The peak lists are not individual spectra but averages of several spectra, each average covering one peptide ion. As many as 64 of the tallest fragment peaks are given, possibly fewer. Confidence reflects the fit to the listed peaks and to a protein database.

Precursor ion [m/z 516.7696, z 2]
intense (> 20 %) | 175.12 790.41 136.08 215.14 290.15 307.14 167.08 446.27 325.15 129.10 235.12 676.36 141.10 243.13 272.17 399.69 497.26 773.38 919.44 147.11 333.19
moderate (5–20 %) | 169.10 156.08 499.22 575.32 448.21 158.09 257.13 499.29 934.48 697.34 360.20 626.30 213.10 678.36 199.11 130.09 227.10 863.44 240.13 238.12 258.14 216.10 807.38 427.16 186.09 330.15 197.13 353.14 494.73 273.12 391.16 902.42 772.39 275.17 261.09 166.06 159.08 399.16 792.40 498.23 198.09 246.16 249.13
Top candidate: LENTELSAR - near certain, 99%
Molecular formula: C42H73N13O17
Explained intensity: 34%
Bonds covered: 8 of 8
Protein: ATP-dependent protease subunit HslV (hslV, P0A7B8)
Location: 138-146
Species: Escherichia coli
Order not fixed by the main ion series: none
Assigned peaks: y1 at 175.12, y2 at 246.16, y3 at 333.19, y4 at 446.27, y5 at 575.32, y6 at 676.36, y7 at 790.41, y8 at 919.44, b2 at 243.13, y1-NH3 at 158.09, y7-H2O at 772.39, y7-NH3 at 773.38, y8-NH3 at 902.42, a2 at 215.14

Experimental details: Source species: Escherichia coli. Precursor fragmentation: HCD.